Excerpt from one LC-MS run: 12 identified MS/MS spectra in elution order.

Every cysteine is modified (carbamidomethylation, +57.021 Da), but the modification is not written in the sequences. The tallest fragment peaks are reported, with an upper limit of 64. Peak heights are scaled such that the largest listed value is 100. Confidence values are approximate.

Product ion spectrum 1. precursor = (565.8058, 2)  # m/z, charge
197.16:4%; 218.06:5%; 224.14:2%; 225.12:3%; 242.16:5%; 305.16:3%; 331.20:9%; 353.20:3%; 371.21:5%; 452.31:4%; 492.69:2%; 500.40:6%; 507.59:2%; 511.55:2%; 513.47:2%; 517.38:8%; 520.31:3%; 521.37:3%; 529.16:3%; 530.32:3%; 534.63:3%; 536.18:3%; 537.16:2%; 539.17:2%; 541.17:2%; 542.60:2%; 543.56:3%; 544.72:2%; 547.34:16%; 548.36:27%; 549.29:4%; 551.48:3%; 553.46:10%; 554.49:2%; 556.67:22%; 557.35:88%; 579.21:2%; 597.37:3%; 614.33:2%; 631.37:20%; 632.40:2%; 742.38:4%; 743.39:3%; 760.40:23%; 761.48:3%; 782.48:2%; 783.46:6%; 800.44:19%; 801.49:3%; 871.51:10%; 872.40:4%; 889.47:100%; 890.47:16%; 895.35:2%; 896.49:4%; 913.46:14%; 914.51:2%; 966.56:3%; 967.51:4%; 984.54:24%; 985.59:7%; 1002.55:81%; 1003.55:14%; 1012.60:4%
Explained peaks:
- y2 +AK, 218.06
- y3 +L, 331.20
- y5 +GE, 517.38
- y6 +N, 631.37
- y7 +E, 760.40
- y8 +E, 889.47
- y9 +I, 1002.55
- b2 +KI, 242.16
- b3 +E, 371.21
- b7, 800.44
- b8 +L, 913.46
- b9 +A, 984.54
- y7-H2O, 742.38
- y8-H2O, 871.51
- b2-H2O, 224.14
- b2-NH3, 225.12
- b3-H2O, 353.20
- b5-NH3, 597.37
- b7-H2O, 782.48
- b7-NH3, 783.46
- b8-NH3, 896.49
- b9-H2O, 966.56
- b9-NH3, 967.51
- prec-H2O²⁺, 556.67
- y6 isotope, 632.40
- y7 isotope, 761.48
- b7 isotope, 801.49
- y8 isotope, 890.47
- b8 isotope, 914.51
- y9 isotope, 1003.55
Putative peptide: KIEENGELAK, probability 99%
Modifications: none; Share of listed intensity explained: 64%

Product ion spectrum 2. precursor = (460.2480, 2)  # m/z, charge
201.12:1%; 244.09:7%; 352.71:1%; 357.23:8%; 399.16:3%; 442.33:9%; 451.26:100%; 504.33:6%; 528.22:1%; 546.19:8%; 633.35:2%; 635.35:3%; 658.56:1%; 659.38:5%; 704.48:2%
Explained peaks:
- y2 +PK, 244.09
- y3 +L, 357.23
- y4 +F, 504.33
- y5 +E, 633.35
- y6 +A, 704.48
- b4-NH3, 399.16
- b5-NH3, 546.19
- b6-NH3, 659.38
- prec-H2O²⁺, 451.26
Putative peptide: QSAEFLPK, probability 99%
Modifications: none; Share of listed intensity explained: 89%

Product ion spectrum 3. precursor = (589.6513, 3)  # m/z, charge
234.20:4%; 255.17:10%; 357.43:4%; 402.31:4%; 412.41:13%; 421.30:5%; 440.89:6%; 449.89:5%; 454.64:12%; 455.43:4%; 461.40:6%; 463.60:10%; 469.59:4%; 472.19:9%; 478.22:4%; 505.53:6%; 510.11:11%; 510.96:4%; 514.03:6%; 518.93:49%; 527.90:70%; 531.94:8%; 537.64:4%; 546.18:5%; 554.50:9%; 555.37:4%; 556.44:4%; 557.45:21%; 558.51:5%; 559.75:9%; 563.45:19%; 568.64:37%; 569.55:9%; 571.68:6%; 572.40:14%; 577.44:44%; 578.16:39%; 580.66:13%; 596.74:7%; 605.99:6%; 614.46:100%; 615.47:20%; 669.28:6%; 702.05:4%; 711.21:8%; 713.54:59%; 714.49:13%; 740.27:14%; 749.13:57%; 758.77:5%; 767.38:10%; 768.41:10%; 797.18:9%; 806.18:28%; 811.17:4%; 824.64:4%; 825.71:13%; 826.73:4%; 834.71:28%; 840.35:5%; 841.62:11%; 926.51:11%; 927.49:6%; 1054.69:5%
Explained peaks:
- y2 +SK, 234.20
- y5 +PII, 557.45
- y6 +G, 614.46
- y7 +V, 713.54
- y7²⁺, 357.43
- y8 +Q, 841.62
- y8²⁺, 421.30
- y9²⁺ +T, 472.19
- y14²⁺, 749.13
- y15²⁺ +N, 806.18
- y16²⁺ +G, 834.71
- b7, 768.41
- b9 +GT, 926.51
- b10 +Q, 1054.69
- b10²⁺, 527.90
- b11²⁺ +V, 577.44
- b12²⁺ +G, 605.99
- b15²⁺ +PII, 767.38
- b16²⁺ +S, 811.17
- y8-H2O²⁺, 412.41
- y15-H2O²⁺, 797.18
- b10-H2O²⁺, 518.93
- b11-H2O²⁺, 568.64
- y5 isotope, 558.51
- y6 isotope, 615.47
- y7 isotope, 714.49
- b9 isotope, 927.49
Putative peptide: VGNPREDGTQVGPIISK, probability 99%
Modifications: none; Share of listed intensity explained: 68%

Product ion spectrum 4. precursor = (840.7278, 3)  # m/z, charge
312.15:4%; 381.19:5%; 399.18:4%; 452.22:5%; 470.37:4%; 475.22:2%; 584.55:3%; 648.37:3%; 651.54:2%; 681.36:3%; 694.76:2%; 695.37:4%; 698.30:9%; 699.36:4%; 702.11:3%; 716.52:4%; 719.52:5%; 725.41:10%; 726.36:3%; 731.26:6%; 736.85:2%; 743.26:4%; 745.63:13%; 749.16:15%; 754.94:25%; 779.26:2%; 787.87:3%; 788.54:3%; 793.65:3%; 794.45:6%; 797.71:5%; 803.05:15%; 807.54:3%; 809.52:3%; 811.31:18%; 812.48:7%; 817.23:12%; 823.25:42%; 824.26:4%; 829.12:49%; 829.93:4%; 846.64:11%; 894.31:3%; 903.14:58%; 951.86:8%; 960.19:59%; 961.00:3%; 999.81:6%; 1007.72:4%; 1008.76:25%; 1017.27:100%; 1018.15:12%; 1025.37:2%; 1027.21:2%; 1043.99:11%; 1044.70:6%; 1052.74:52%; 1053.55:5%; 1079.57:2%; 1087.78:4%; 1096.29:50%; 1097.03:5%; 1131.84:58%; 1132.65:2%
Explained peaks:
- y4, 475.22
- y6 +IQ, 716.52
- y9 +AQE, 1044.70
- y11²⁺ +QE, 651.54
- y13²⁺ +TS, 745.63
- y14²⁺ +D, 803.05
- y15²⁺ +S, 846.64
- y17²⁺ +NL, 960.19
- y18²⁺ +N, 1017.27
- y19²⁺ +A, 1052.74
- y20²⁺ +S, 1096.29
- y21²⁺ +A, 1131.84
- y21³⁺, 754.94
- b3-H2O, 312.15
- b4-H2O, 399.18
- b8-H2O, 811.31
- b7-H2O or y6-H2O, 698.30
- y20-H2O³⁺ or y20-NH3³⁺, 725.41
- b8 or b16-H2O²⁺, 829.12
- y16²⁺ or b17²⁺, 903.14
- y19-NH3²⁺ or y19-H2O²⁺, 1043.99
- b8-H2O isotope, 812.48
Putative peptide: EEASANNLSDTSQEAQEIQEAKK, probability 99%
Modifications: none; Share of listed intensity explained: 70%

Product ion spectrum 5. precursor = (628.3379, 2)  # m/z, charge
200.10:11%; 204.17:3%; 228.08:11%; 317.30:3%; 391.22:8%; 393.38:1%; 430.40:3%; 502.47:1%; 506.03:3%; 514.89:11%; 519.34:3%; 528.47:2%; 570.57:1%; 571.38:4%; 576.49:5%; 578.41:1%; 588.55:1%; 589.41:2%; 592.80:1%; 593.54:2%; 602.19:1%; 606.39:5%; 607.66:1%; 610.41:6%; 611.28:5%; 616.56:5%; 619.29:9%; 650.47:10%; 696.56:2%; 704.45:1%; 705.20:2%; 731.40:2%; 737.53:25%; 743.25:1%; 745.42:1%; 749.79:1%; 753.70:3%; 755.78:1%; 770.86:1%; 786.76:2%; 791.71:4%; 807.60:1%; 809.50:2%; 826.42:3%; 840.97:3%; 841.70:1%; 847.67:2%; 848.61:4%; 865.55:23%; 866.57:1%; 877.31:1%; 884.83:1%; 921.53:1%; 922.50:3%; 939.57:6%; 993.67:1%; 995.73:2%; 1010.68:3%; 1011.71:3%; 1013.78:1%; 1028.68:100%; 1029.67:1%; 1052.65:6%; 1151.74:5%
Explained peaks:
- y2 +GK, 204.17
- y3 +L, 317.30
- y4 +I, 430.40
- y5 +Y, 593.54
- y6 +G, 650.47
- y7 +S, 737.53
- y8 +Q, 865.55
- y9 +Y, 1028.68
- y9²⁺, 514.89
- y10²⁺ +I, 571.38
- b2 +NI, 228.08
- b3 +Y, 391.22
- b4 +Q, 519.34
- b5 +S, 606.39
- b7 +GY, 826.42
- b8 +I, 939.57
- b9 +L, 1052.65
- y5-NH3, 576.49
- y8-H2O, 847.67
- y8-NH3, 848.61
- y9-H2O, 1010.68
- b7-NH3, 809.50
- b8-NH3, 922.50
- a2, 200.10
- prec-H2O²⁺, 619.29
- y8 isotope, 866.57
- y9-H2O isotope, 1011.71
- y9 isotope, 1029.67
Putative peptide: NIYQSGYILGK, probability 99%
Modifications: none; Share of listed intensity explained: 79%

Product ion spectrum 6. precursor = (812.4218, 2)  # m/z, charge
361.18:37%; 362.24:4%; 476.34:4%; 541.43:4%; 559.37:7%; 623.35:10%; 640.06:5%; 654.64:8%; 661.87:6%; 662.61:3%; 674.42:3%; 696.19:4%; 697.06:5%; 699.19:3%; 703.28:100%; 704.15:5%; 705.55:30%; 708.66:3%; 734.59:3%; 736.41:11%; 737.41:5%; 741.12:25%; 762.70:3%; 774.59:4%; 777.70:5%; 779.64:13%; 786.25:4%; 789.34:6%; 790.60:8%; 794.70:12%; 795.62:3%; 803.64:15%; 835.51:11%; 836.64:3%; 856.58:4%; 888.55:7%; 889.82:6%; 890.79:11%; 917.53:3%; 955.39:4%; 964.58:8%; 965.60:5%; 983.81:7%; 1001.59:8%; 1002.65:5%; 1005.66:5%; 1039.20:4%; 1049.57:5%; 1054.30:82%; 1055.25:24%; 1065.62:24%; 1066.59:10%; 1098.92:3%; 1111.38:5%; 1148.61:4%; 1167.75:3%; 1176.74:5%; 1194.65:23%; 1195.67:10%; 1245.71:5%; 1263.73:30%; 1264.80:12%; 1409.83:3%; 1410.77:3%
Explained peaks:
- y2 +WR, 361.18
- y3 +D, 476.34
- y4 +F, 623.35
- y5 +I, 736.41
- y6 +V, 835.51
- y7 +E, 964.58
- y8 +T, 1065.62
- y9 +E, 1194.65
- y10²⁺ +K, 661.87
- y11 +S, 1409.83
- y11²⁺, 705.55
- b5, 559.37
- b7 +TE, 789.34
- b8 +V, 888.55
- b9 +I, 1001.59
- b10 +F, 1148.61
- b11 +D, 1263.73
- b5-H2O, 541.43
- b11-H2O, 1245.71
- prec-H2O²⁺, 803.64
- y2 isotope, 362.24
- y5 isotope, 737.41
- y6 isotope, 836.64
- y7 isotope, 965.60
- b9 isotope, 1002.65
- y8 isotope, 1066.59
- y9 isotope, 1195.67
- b11 isotope, 1264.80
- y11 isotope, 1410.77
Putative peptide: TLSKETEVIFDWR, probability 99%
Modifications: none; Share of listed intensity explained: 44%

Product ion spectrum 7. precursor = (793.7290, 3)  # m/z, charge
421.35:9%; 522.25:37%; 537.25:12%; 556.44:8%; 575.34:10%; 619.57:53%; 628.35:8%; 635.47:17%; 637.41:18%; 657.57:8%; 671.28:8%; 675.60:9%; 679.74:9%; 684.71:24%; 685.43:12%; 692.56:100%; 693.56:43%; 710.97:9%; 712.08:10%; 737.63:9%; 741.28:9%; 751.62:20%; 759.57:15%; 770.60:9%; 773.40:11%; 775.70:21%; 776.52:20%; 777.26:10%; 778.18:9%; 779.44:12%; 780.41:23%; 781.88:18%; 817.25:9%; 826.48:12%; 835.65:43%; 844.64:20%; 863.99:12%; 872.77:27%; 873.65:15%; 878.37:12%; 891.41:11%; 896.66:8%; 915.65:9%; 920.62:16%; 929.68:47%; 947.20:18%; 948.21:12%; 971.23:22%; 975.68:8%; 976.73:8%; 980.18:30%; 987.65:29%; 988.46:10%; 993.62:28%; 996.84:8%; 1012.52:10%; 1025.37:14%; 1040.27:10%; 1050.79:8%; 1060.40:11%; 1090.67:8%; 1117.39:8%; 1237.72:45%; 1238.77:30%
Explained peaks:
- y3 +CNK, 421.35
- y4 +T, 522.25
- y5 +I, 635.47
- y6 +G, 692.56
- y8 +SV, 878.37
- y9 +D, 993.62
- b13²⁺, 637.41
- b15²⁺ +LD, 751.62
- b17²⁺ +SV, 844.64
- b19²⁺ +GI, 929.68
- b20²⁺ +T, 980.18
- b21²⁺ +C, 1060.40
- b22²⁺ +N, 1117.39
- b9-NH3, 826.48
- b10-H2O, 896.66
- b13-H2O²⁺, 628.35
- b17-H2O²⁺, 835.65
- b20-H2O²⁺, 971.23
- y6 isotope, 693.56
Putative peptide: GSIGLTGKEAEETLDSVGITCNK, probability 90%
Modifications: only the fixed ones; Share of listed intensity explained: 43%

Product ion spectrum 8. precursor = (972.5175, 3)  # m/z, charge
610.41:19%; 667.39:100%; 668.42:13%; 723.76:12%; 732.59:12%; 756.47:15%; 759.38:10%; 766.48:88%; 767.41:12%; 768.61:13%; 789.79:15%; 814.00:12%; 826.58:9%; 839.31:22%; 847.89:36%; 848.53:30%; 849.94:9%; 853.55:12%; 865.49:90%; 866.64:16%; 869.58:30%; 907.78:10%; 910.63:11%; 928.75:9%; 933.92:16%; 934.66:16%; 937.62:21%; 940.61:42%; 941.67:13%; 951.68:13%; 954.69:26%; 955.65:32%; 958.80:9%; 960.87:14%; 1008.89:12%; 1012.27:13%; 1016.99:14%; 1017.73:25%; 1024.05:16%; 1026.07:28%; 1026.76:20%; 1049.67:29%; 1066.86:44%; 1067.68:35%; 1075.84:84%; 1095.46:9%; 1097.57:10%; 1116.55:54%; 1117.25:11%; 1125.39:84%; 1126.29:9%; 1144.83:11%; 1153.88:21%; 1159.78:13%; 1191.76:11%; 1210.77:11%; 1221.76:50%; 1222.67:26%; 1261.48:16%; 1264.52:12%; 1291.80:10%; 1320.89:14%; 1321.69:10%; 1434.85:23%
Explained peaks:
- y5, 610.41
- y6 +G, 667.39
- y7 +V, 766.48
- y8 +V, 865.49
- y10 +AI, 1049.67
- y12 +GD, 1221.76
- y13 +V, 1320.89
- y14 +N, 1434.85
- y17²⁺ +GTL, 853.55
- y18²⁺ +N, 910.63
- y20²⁺ +VQ, 1024.05
- b8, 756.47
- b9 +L, 869.58
- b17²⁺, 847.89
- b21²⁺, 1026.07
- b22²⁺ +V, 1075.84
- b23²⁺ +V, 1125.39
- b24²⁺ +G, 1153.88
- b26²⁺ +NT, 1261.48
- b15-H2O²⁺, 732.59
- b22-H2O²⁺, 1066.86
- b24-H2O²⁺, 1144.83
- a10, 940.61
- b12 or b25²⁺, 1210.77
- y6 isotope, 668.42
- y7 isotope, 767.41
- y8 isotope, 866.64
- y12 isotope, 1222.67
Putative peptide: SRGPSASLLVQNGTLNVGDAIVVGNTYGR, probability 90%
Modifications: none; Share of listed intensity explained: 62%

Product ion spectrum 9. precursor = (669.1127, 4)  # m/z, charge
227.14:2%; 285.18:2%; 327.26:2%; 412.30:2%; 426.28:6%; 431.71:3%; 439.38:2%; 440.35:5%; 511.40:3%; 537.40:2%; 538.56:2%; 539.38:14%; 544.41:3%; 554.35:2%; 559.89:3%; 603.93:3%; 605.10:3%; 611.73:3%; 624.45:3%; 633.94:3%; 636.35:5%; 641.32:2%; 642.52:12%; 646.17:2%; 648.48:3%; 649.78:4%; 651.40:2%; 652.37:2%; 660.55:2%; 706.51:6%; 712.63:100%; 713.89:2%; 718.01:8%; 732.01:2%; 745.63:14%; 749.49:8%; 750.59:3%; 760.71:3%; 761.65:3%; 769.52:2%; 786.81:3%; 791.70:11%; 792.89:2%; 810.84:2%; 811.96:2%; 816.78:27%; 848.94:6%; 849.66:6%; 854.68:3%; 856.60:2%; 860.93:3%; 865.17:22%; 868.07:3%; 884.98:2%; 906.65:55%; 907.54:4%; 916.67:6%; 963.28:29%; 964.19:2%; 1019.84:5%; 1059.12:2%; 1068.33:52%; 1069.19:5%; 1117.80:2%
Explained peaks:
- y12²⁺, 718.01
- y13²⁺ +F, 791.70
- y14²⁺ +D, 848.94
- y15²⁺ +D, 906.65
- y16²⁺ +L, 963.28
- y16³⁺, 642.52
- y18²⁺ +PL, 1068.33
- y18³⁺, 712.63
- y19²⁺ +V, 1117.80
- y19³⁺, 745.63
- y22³⁺ +AAA, 816.78
- b2 +IL, 227.14
- b5 +AAA, 440.35
- b6 +V, 539.38
- b7 +P, 636.35
- b8 +L, 749.49
- b8 isotope, 750.59
Putative peptide: ILAAAVPLLDDFDIELTEAHHNKK, probability 99%
Modifications: none; Share of listed intensity explained: 69%

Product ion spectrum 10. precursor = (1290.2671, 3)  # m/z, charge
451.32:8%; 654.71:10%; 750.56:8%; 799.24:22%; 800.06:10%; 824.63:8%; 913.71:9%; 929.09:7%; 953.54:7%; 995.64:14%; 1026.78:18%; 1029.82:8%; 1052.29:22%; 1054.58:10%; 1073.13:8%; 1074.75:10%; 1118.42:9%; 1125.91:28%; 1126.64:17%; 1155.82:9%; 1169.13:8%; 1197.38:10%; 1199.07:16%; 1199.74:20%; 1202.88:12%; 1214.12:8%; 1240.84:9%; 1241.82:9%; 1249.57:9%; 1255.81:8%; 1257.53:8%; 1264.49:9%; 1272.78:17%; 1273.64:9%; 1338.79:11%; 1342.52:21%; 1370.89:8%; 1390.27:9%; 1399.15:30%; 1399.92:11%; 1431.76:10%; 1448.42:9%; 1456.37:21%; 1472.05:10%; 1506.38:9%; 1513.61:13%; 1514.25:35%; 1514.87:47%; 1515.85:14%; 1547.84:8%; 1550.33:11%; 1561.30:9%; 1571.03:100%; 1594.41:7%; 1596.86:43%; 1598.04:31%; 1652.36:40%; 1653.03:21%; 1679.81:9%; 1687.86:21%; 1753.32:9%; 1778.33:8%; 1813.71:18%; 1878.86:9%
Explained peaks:
- y9, 1126.64
- y10 +D, 1241.82
- y17²⁺, 995.64
- y20²⁺ +FFN, 1199.74
- y21²⁺ +V, 1249.57
- y23²⁺ +GE, 1342.52
- y24²⁺ +G, 1370.89
- y25²⁺ +G, 1399.15
- y27²⁺ +DD, 1514.25
- y28²⁺ +I, 1571.03
- y29²⁺ +Y, 1652.36
- y30²⁺ +A, 1687.86
- y31²⁺ +M, 1753.32
- y32³⁺ +T, 1202.88
- b32²⁺, 1813.71
- y25-H2O²⁺, 1390.27
- b7-H2O, 824.63
- b9-H2O, 1054.58
- y19²⁺ or y30³⁺, 1125.91
Putative peptide: VYTMAYIDDGGGEVFFNYTKPGSDDLNYYTDIPK, probability 90%
Modifications: none; Share of listed intensity explained: 42%

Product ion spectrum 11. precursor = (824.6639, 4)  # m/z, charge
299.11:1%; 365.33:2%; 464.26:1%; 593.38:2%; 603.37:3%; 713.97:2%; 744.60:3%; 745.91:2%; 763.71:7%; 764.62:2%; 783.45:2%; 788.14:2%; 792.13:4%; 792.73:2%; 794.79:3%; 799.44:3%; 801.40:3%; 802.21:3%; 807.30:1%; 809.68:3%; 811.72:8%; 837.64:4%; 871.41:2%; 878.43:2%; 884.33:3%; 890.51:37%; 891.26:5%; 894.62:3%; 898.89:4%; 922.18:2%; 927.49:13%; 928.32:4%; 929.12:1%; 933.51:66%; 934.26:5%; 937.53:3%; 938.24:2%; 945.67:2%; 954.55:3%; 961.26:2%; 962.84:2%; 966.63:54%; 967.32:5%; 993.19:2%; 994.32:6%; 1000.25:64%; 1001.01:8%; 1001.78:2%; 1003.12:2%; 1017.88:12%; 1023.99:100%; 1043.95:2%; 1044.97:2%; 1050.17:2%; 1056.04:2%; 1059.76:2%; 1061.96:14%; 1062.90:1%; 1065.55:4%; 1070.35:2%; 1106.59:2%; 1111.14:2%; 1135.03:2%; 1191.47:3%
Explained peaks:
- y5, 603.37
- y17²⁺, 937.53
- y24³⁺, 890.51
- y25³⁺ +E, 933.51
- y26³⁺ +V, 966.63
- y27³⁺ +T, 1000.25
- y28³⁺ +A, 1023.99
- b15²⁺, 811.72
- y29³⁺ or y19-NH3²⁺, 1061.96
Putative peptide: LNATVEGTELEHQSLADMIANLDKVPEAMR, probability 99%
Modifications: none; Share of listed intensity explained: 67%

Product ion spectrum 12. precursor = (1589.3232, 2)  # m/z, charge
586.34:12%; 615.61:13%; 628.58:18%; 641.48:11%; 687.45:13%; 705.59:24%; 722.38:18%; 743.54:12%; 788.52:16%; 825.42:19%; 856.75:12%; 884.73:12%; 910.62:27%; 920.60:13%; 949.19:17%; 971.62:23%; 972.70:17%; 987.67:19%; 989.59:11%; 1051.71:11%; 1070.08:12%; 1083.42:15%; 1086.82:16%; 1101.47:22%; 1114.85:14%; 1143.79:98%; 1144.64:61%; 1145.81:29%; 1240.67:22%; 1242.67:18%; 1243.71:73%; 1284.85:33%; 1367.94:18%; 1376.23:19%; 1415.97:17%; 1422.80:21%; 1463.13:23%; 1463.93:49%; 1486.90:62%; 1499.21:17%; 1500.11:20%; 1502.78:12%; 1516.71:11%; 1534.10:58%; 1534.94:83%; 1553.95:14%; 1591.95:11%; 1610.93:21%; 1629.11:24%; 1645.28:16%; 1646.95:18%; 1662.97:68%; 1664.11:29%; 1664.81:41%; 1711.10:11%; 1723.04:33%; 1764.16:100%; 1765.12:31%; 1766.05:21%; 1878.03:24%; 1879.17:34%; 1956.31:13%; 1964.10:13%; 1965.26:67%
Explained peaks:
- y5, 628.58
- y8 +DVE, 971.62
- y9 +D, 1086.82
- y10 +G, 1143.79
- y11 +V, 1242.67
- y13 +GY, 1463.13
- y14 +A, 1534.10
- y15 +E, 1662.97
- y16 +T, 1764.16
- y18 +SL, 1964.10
- b7, 743.54
- b9-NH3, 910.62
- b13-NH3, 1284.85
- y7 or b8, 856.75
- y8 isotope, 972.70
- y10 isotope, 1144.64
- y15 isotope, 1664.11
- y16 isotope, 1765.12
Putative peptide: TLNVPFAIADATSLTEAGYVGDDVENILLR, probability 90%
Modifications: none; Share of listed intensity explained: 38%

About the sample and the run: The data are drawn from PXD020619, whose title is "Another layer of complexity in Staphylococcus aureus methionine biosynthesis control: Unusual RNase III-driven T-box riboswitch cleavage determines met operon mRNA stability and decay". Sample origin: Staphylococcus aureus subsp. aureus str. Newman. Proteins were digested with trypsin. Spectra were acquired by CID fragmentation. Low-resolution MS/MS; allow 0.5 m/z on fragment masses.